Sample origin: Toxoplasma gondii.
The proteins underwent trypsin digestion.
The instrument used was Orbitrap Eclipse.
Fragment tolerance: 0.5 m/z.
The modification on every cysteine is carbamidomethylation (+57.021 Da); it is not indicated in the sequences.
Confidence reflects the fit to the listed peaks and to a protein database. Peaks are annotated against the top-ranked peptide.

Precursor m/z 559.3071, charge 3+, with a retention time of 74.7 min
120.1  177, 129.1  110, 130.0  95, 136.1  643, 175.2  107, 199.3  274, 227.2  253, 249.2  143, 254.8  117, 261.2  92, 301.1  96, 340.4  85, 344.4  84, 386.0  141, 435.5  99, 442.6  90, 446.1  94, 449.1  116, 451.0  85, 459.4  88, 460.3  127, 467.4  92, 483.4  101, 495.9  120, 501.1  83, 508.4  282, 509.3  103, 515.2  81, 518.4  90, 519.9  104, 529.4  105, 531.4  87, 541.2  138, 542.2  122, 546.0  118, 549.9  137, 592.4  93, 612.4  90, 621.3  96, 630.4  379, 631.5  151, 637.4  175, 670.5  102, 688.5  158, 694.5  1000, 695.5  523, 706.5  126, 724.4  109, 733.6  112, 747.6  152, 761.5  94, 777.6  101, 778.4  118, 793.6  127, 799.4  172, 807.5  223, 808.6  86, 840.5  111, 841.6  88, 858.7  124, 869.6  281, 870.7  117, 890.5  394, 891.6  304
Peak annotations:
175.2,y1 +R
508.4,y4 +FSV
254.8,y4^2
637.4,y5 +E
694.5,y6 +G
807.5,y7 +L
518.4,b4
706.5,b6 +ST
869.6,b7 +Y
435.5,b7^2
688.5,b6-H2O
120.1,imm F
136.1,imm Y
509.3,y4 M+1
695.5,y6 M+1
808.6,y7 M+1
870.7,b7 M+1
Candidate peptides:
1) KLLYSTYLGEFSVR, 99%
Calculated mass: 1674.8981 Da | Intensity explained: 41% | Backbone bonds with an ion: 7 of 13 | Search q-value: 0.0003 | Protein match: Multi-pass transmembrane protein (TGME49_267620, A0A125YH16) | Protein positions: 275-288 | Taxon: Toxoplasma gondii | Measured neutral mass: 1674.899 Da | Order not fixed by the main ion series: K1-Y4, S5-T6, F11-V13